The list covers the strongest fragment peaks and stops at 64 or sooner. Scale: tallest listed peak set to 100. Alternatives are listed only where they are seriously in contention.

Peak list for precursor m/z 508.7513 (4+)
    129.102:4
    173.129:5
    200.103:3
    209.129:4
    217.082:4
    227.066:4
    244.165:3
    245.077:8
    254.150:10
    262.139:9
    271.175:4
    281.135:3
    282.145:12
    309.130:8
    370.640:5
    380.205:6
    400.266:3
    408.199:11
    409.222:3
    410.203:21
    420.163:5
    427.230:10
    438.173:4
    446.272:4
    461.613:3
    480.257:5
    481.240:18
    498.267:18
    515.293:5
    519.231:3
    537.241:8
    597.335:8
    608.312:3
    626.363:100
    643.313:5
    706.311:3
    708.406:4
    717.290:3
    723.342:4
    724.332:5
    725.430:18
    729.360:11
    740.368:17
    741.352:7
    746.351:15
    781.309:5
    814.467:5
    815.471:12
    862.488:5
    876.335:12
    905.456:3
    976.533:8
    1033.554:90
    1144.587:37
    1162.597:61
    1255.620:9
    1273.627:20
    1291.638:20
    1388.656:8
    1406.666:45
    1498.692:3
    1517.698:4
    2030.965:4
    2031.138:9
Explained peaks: 244.165 [y2 +PK], 400.266 [y3 +R], 626.363 [y5 +PE], 725.430 [y6 +V], 862.488 [y7 +H], 976.533 [y9 +GG], 1033.554 [y10 +G], 1162.597 [y11 +E], 1291.638 [y12 +E], 1406.666 [y13 +D], 427.230 [b3 +[Carbamidomethyl]-QLQ], 498.267 [b4 +A], 741.352 [b6 +QD], 129.102 [y1-H2O], 708.406 [y6-NH3], 1144.587 [y11-H2O], 1273.627 [y12-H2O], 1388.656 [y13-H2O], 1517.698 [y14-NH3], 282.145 [b2-NH3], 409.222 [b3-H2O], 410.203 [b3-NH3], 480.257 [b4-H2O], 481.240 [b4-NH3], 608.312 [b5-H2O], 723.342 [b6-H2O], 724.332 [b6-NH3], 271.175 [a2], 200.103 [internal QA], 217.082 [internal DE-CO], 227.066 [internal DE-H2O], 245.077 [internal DE], 309.130 [internal GGGH]
First choice: [Carbamidomethyl]-QLQAQDEEGGGHVPERPK
Est. probability: 50%
Other candidates: none of these, 50%
Neutral mass: 2030.976 Da

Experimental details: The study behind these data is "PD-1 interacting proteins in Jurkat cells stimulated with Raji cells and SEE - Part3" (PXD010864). Sample species: Homo sapiens. Recorded for this sample: strain: Jurkat T cells with Raji B cells; material: cell lysate; extract: Strep-Tactin affinity purification of PD-1 complexes. Proteins were cut into peptides with trypsin. Which instrument? Orbitrap Fusion Lumos. Multiply charged fragments may be listed at their singly charged m/z, since the data were charge-deconvoluted.